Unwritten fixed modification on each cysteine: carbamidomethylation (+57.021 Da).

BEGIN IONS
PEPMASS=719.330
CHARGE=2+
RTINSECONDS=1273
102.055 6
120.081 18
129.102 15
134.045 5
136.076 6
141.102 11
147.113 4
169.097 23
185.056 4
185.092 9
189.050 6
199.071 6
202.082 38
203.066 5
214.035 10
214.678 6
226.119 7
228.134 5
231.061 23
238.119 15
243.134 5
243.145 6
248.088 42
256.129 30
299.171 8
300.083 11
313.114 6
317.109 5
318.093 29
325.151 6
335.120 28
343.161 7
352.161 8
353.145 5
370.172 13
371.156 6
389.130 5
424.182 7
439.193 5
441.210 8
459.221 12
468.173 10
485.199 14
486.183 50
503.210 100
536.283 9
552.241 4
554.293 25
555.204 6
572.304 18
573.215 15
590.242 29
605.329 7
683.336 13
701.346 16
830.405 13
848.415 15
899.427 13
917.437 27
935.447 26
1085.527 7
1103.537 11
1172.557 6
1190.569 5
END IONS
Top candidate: ESNKLEFSPASND, tentative, 50%; or ESNKIEFSPASND, tentative, 50%
Mass alone cannot separate the I and L versions.
Neutral mass: 1436.645 Da
Fragment matches (top candidate):
102.055: a1
120.081: imm(F)
134.045: y1
141.102: int(PA-CO)
169.097: int(PA)
185.092: int(SP)
199.071: b2-H2O
202.082: int(SN)
231.061: y2-NH3
238.119: int(SPA-H2O)
243.134: int(LE)
243.145: int(NK)
248.088: y2
256.129: int(SPA)
313.114: b3-H2O
317.109: y3-H2O
318.093: y3-NH3
335.120: y3
343.161: int(SPAS)
370.172: int(PASN)
389.130: y4-NH3
441.210: b4-H2O
459.221: b4
485.199: y5-H2O
486.183: y5-NH3
503.210: y5
554.293: b5-H2O
572.304: b5
573.215: y6-NH3
590.242: y6
683.336: b6-H2O
701.346: b6
830.405: b7-H2O
848.415: b7
917.437: b8-H2O
935.447: b8
1085.527: b10-H2O
1103.537: b10
1172.557: b11-H2O
1190.569: b11

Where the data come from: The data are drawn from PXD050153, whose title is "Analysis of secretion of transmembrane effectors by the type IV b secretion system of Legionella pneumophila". The sample was sourced from Legionella pneumophila. Protease: trypsin. MS2 spectra: HCD, acquired on Q Exactive.